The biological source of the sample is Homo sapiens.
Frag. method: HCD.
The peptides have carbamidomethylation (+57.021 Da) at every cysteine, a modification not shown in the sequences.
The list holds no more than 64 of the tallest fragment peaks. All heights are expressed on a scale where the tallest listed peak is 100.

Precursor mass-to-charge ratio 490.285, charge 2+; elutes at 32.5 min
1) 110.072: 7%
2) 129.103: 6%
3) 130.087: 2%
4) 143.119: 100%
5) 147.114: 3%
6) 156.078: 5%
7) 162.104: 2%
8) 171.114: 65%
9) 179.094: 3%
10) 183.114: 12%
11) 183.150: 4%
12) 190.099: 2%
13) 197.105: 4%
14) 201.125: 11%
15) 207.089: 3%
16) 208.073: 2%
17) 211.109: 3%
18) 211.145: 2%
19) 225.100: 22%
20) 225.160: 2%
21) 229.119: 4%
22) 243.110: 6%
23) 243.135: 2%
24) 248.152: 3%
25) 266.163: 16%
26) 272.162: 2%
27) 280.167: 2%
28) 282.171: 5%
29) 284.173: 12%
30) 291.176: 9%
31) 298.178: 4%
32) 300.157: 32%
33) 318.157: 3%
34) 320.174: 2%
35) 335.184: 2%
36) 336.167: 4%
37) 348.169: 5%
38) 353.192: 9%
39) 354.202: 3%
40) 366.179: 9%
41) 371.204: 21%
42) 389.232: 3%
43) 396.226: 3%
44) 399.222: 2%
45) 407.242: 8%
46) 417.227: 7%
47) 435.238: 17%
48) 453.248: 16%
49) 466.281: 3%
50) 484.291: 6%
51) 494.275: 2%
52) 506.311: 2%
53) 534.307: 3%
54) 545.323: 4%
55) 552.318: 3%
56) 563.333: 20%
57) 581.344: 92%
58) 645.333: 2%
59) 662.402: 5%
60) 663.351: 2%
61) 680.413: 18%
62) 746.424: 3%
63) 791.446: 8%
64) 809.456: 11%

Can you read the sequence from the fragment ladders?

In neutral form, the 2+ precursor at m/z 490.285 has a mass of 978.555 Da.

y series, C-terminal end first, starting from the mass of water plus a proton (19.018):
y1 147.114: +128.096 = K
y2 284.173: +137.059 = H
y3 371.204: +87.031 = S
y4 484.291: +113.087 = L/I
y5 581.344: +97.053 = P
y6 680.413: +99.069 = V
y7 809.456: +129.043 = E
Interval from the last y ion to the full peptide (MH+): 170.11 = possibly A + V, or G + L/I (order not shown)

Stepping through the b ions from the N-terminus, beginning from a proton (1.007):
b2 171.114: +170.107 = possibly A + V, or G + L/I (order not shown)
b3 300.157: +129.043 = E
b4 399.222: +99.065 = V

The steps fix [170.107 Da]EVPLSHK, where a mass stands for residues that they leave open. I and L are not distinguished.

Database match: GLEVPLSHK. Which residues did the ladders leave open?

- GL: calculated 170.106, observed 170.107
Its calculated mass is 978.550 Da, and the precursor gives 978.555.

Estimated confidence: 0.99
Peak annotations: 110.072 imm H, 129.103 y1-H2O, 130.087 y1-NH3, 143.119 a2, 147.114 y1, 171.114 b2, 183.114 int. LS-H2O, 183.150 int. PL-CO, 197.105 int. SH-CO, 201.125 int. LS, 207.089 int. SH-H2O, 211.109 int. EV-H2O, 211.145 int. PL, 225.100 int. SH, 229.119 int. EV, 243.135 int. LE, 266.163 y2-H2O, 272.162 a3, 280.167 int. PLS-H2O, 282.171 y5-H2O 2+, 284.173 y2, 291.176 y5 2+, 298.178 int. PLS, 300.157 b3, 353.192 y3-H2O, 371.204 y3, 396.226 y7-H2O 2+, 399.222 b4, 417.227 b8 2+, 435.238 int. PLSH, 466.281 y4-H2O, 484.291 y4, 563.333 y5-H2O, 581.344 y5, 662.402 y6-H2O, 680.413 y6, 791.446 y7-H2O, 809.456 y7